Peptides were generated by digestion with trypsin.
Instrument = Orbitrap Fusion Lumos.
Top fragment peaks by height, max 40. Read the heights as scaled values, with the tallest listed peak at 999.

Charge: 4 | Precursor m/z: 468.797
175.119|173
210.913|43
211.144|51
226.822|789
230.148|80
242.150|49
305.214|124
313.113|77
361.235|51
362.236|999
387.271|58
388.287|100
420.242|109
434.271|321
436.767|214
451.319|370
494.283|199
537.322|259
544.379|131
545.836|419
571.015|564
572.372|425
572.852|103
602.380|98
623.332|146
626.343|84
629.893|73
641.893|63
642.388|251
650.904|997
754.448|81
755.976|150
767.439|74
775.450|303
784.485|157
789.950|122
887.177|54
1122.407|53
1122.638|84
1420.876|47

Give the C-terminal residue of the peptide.
Arginine, written R.

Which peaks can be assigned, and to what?
y1 175.119
y6(2+) 545.836
y7(2+) 602.380
y8(2+) 650.904
y8(3+) 434.271
y10(2+) 755.976
b1 362.236
b3 572.372
y6-NH3(2+) 537.322
y8-H2O(2+) 641.893
y8-NH3(2+) 642.388
a3 544.379
internal PI 211.144
cleaved tag 305.214

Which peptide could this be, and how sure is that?
[+304.2071]-GPIPLPTRK[+304.2071]ER
Conf.: confident
Alternative assignments: none

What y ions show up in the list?
y1, y6, y7, y8 and y10.

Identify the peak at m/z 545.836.
mz=545.836; ion=y6(2+); description=the last 6 residues (PTRKER), charge 2+

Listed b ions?
b1 and b3.